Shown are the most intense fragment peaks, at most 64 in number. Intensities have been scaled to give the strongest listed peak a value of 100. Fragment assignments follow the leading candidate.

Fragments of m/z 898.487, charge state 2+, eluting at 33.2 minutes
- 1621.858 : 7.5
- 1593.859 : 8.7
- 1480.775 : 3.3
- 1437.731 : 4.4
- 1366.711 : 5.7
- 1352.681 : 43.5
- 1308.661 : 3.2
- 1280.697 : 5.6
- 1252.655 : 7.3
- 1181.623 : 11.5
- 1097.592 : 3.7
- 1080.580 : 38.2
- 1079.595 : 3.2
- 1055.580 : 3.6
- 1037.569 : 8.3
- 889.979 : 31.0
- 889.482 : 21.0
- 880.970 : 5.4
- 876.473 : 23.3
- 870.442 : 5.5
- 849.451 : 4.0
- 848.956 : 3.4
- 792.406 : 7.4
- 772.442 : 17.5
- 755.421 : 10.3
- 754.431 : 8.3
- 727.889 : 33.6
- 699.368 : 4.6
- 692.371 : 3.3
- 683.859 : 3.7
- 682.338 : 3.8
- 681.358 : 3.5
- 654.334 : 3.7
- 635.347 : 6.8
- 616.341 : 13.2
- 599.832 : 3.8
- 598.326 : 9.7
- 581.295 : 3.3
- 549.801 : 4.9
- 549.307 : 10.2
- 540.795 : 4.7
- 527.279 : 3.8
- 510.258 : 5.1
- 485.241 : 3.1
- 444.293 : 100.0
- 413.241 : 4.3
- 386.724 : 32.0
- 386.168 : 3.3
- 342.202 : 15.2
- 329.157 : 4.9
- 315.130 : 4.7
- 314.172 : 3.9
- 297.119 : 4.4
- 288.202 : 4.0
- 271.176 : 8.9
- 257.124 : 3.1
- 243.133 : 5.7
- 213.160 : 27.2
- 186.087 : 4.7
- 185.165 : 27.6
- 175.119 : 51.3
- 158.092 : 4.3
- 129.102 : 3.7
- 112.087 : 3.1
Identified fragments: 175.119: y1 +R | 288.202: y2 +L | 444.293: y4 +GV | 616.341: y6 +GD | 772.442: y7 +R | 549.307: y10++ +PLD | 599.832: y11++ +T | 635.347: y12++ +A | 692.371: y13++ +N | 727.889: y14++ +A | 792.406: y15++ +E | 848.956: y16++ +L | 213.160: b2 +VL | 342.202: b3 +E | 413.241: b4 +A | 527.279: b5 +N | 598.326: b6 +A | 699.368: b7 +T | 1352.681: b13 | 1621.858: b16 +GVL | 158.092: y1-NH3 | 271.176: y2-NH3 | 754.431: y7-H2O | 755.421: y7-NH3 | 870.442: y8-NH3 | 1079.595: y10-H2O | 1080.580: y10-NH3 | 540.795: y10-NH3++ | 1181.623: y11-NH3 | 1252.655: y12-NH3 | 1366.711: y13-NH3 | 683.859: y13-NH3++ | 1437.731: y14-NH3 | 510.258: b5-NH3 | 581.295: b6-NH3 | 681.358: b7-H2O | 682.338: b7-NH3 | 185.165: a2 | 1593.859: a16 | 889.482: prec-H2O++ | 889.979: prec-NH3++ | 186.087: int AN | 243.133: int LE | 257.124: int ANA | 297.119: int EAN-H2O | 314.172: int LEA | 315.130: int EAN | 329.157: int DRG | 386.168: int EANA | 112.087: Imm-R-NH3 | 849.451: y16++ isotope
Proposed sequence: VLEANATPLDRGDGVLR - high, 99%
Mods: none
Molecular formula: C76H130N24O26
Stretches of unproven order: P8-D10, G12-D13, G14-V15

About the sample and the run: The sample: run type: standard. Fragmentation | HCD. Origin: chemical peptide synthesis.